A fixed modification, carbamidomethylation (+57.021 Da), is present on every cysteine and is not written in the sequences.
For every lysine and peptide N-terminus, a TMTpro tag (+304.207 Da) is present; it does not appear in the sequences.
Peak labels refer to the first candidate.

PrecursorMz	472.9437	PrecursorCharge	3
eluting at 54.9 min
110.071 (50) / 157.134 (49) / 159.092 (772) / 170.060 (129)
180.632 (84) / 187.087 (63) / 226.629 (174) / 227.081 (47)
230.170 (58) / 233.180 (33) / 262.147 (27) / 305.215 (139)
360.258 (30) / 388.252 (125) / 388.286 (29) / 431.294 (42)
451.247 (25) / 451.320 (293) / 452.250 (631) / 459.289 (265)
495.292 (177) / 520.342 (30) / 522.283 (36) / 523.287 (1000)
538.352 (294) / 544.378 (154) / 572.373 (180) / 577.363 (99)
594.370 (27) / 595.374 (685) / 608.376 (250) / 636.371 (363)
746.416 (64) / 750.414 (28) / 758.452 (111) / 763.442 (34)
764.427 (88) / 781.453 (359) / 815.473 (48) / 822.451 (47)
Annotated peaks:
451.320: y1 +K
538.352: y2 +S
595.374: y3 +G
781.453: y4 +W
452.250: b1 +M(ox)
523.287: b2 +A
636.371: b3 +I
822.451: b4 +W
520.342: y2-H2O
577.363: y3-H2O
763.442: y4-H2O
764.427: y4-NH3
459.289: b2-CH4SO
572.373: b3-CH4SO
758.452: b4-CH4SO
815.473: b5-CH4SO
495.292: a2
608.376: a3
159.092: imm(W)
305.215: whole tag
Top hit: M(ox)AIWGSK
Confidence: 0.99
Error: +0.0 ppm
Intensity explained: 82%
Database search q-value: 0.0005
Neutral mass: 1415.809 Da

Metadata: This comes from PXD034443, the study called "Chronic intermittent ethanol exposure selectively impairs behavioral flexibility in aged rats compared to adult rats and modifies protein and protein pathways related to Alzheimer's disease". The biological source of the sample is Rattus norvegicus. Experimental condition: material: hippocampus; time: aged (70 weeks old at start); tmt mix: ethanol gavage and water gavage rats; fraction: 5. Proteins were cut into peptides with trypsin. For these measurements the instrument was Q Exactive HF.